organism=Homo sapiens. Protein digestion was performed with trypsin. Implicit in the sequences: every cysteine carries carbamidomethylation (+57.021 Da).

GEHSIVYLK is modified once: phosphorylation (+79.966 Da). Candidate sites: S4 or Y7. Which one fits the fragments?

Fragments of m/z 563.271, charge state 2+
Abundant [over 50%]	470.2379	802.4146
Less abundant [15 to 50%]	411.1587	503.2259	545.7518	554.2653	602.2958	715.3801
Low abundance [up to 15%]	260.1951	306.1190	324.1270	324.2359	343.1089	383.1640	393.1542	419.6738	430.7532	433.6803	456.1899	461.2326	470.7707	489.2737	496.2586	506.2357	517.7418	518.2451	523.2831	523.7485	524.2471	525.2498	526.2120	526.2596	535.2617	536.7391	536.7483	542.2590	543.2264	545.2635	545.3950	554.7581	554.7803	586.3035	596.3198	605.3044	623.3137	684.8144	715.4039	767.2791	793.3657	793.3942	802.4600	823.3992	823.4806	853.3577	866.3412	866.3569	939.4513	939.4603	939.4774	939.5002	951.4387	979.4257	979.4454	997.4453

The modification is located at Y7, i.e. GEHSIVY[Phospho]LK. For y3 at 503.2259, y4 at 602.2958 and y5 at 715.3801, Y7 gives a match and placement on S4 gives none.

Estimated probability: 99%
Peak annotations: 470.2379: y7++, 802.4146: y6, 715.3801: y5, 602.2958: y4, 554.2653: precursor-H2O++, 503.2259: y3, 411.1587: b4, 461.2326: y7-H2O++, 306.1190: b3-H2O, 866.3412: b7, 324.1270: b3, 939.4774: y7, 524.2471: b5, 623.3137: b6, 456.1899: int. IVY[Phospho], 979.4257: b8, 506.2357: b5-H2O, 260.1951: y2, 383.1640: a4, 554.7581: precursor-NH3++, 393.1542: b4-H2O, 605.3044: b6-H2O, 433.6803: b7++, 951.4387: a8